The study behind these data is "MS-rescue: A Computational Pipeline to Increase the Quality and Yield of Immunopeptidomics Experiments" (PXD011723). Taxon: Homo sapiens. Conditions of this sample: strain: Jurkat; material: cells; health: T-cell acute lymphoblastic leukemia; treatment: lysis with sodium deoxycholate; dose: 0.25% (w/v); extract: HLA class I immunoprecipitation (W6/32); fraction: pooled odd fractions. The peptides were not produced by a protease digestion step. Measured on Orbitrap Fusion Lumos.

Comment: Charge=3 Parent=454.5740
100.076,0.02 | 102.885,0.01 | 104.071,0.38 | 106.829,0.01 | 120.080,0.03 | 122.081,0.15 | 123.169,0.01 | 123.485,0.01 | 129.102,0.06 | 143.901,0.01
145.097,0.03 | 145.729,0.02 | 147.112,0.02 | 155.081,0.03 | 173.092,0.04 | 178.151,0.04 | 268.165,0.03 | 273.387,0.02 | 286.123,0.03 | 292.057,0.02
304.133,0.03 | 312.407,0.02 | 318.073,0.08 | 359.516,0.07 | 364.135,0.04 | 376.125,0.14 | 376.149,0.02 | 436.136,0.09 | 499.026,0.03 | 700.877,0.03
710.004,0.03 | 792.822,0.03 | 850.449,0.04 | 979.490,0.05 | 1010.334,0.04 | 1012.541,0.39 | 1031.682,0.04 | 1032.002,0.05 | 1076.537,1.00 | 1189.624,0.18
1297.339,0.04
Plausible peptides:
#1 ATIPEESRLM[Oxidation]AK [0.90]
Modified residues: oxidation on M10 | Calculated monoisotopic mass: 1360.7021 Da | Explained intensity: 57% | From protein: Pleckstrin homology domain-containing family A member 3 (PLEKHA3, Q9HB20) | Species: Homo sapiens | Measured neutral mass: 1360.700 Da | Residues whose order the peaks leave open: A1-T2, E6-A11
Fragment matches: 147.11 (y1), 850.45 (y7), 979.49 (y8), 1076.54 (y9), 359.52 (y9+++), 1189.62 (y10), 173.09 (b2), 129.10 (y1-H2O), 1012.54 (y9-CH4SO), 155.08 (b2-H2O), 268.17 (b3-H2O), 145.10 (a2)